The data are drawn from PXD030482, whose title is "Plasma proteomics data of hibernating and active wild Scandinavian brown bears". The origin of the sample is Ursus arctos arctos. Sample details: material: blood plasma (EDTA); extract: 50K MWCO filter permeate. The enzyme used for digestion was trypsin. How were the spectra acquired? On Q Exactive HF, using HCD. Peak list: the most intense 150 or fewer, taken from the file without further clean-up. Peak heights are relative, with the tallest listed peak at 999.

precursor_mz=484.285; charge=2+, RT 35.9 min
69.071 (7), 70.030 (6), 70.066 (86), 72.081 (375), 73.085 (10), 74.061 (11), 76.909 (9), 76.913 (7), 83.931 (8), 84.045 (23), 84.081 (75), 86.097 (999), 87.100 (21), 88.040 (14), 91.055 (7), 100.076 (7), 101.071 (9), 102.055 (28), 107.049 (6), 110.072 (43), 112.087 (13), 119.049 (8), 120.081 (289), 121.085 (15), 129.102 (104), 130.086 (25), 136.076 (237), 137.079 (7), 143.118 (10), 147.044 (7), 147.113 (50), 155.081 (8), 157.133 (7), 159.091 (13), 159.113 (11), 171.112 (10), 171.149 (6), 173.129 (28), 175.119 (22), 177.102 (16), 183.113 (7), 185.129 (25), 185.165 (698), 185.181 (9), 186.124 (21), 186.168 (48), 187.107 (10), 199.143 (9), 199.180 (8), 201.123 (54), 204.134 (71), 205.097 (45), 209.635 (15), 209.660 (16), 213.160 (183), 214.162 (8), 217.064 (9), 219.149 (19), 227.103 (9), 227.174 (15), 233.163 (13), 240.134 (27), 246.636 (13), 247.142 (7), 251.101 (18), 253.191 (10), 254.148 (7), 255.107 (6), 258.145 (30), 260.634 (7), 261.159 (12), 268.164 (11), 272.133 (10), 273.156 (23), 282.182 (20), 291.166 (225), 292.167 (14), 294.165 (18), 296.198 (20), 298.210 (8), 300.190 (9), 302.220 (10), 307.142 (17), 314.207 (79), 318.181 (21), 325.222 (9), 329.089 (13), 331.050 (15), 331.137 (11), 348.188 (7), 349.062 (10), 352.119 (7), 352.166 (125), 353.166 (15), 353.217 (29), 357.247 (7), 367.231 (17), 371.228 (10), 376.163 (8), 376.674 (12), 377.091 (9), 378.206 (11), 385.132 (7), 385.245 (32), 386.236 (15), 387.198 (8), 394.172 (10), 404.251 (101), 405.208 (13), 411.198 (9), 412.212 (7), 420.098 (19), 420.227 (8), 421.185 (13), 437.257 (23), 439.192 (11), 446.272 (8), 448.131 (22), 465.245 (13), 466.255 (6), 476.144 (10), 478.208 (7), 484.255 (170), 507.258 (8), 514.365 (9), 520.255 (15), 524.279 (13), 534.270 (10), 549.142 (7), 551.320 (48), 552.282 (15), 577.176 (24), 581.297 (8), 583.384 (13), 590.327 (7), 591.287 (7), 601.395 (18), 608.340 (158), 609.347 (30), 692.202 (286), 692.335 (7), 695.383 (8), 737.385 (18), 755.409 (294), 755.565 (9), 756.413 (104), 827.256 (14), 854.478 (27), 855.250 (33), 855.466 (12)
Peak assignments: imm V 72.081 | imm V 13C 73.085 | imm K-NH3 84.081 | imm L/I 86.097 | imm L/I 13C 87.100 | imm F 120.081 | imm F 13C 121.085 | y1-H2O 129.102 | y1-NH3 130.086 | y1 147.113 | LS-CO internal 173.129 | FG-CO internal 177.102 | LS-H2O internal 183.113 | a2 185.165 | y2-H2O 186.124 | a2 13C 186.168 | y2-NH3 187.107 | LS internal 201.123 | y2 204.134 | FG internal 205.097 | b2 213.160 | b2 13C 214.162 | VF-CO internal 219.149 | FL-CO internal 233.163 | LSG-H2O internal 240.134 | VF internal 247.142 | LSG internal 258.145 | FL internal 261.159 | y3-H2O 273.156 | y3 291.166 | y3 13C 292.167 | GFL internal 318.181 | FGF internal 352.166 | FGF internal 13C 353.166 | y7^2 378.206 | y4-H2O 386.236 | y4 404.251 | y5 551.320 | y6-H2O 590.327 | y6 608.340 | y6 13C 609.347 | y7 755.409 | y7 13C 756.413 | y8 854.478
Best match: LVFGFLSGK - 0.99
PTMs: none | Molecular formula: C48H74N10O11 | Monoisotopic mass: 966.5539 Da | Explained intensity: 68% | Bond coverage: 8 of 8 | Precursor neutral mass: 966.555 Da | Residues whose order the peaks leave open: none